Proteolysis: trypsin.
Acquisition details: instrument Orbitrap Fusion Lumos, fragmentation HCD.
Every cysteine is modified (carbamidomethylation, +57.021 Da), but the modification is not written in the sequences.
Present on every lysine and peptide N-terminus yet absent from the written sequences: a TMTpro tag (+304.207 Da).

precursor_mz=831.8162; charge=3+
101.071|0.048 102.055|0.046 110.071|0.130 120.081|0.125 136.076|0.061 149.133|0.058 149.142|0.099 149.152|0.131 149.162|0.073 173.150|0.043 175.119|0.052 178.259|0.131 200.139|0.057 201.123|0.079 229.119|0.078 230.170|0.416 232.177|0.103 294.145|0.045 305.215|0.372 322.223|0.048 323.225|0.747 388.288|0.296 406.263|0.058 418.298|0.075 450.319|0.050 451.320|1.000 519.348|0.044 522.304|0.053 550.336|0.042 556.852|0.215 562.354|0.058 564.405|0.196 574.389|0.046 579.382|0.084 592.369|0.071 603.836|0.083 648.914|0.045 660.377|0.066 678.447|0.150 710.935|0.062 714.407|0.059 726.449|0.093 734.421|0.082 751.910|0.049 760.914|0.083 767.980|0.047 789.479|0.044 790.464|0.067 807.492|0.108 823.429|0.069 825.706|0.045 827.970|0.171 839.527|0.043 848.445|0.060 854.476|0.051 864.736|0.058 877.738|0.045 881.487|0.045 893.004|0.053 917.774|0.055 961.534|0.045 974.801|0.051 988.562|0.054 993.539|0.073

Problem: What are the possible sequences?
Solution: KLFDALNEDLFQK 90%

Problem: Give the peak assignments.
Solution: 101.071 imm. Q, 102.055 imm. E, 120.081 imm. F, 305.215 whole tag, 451.320 y1, 556.852 b4^2, 562.354 y2-NH3, 579.382 y2, 592.369 b5^2, 648.914 b6^2, 726.449 y3, 827.970 b9^2, 839.527 y4

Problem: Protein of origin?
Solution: Heat shock 70 kDa protein 13 (Hspa13, Q8BM72), residues 368 to 380.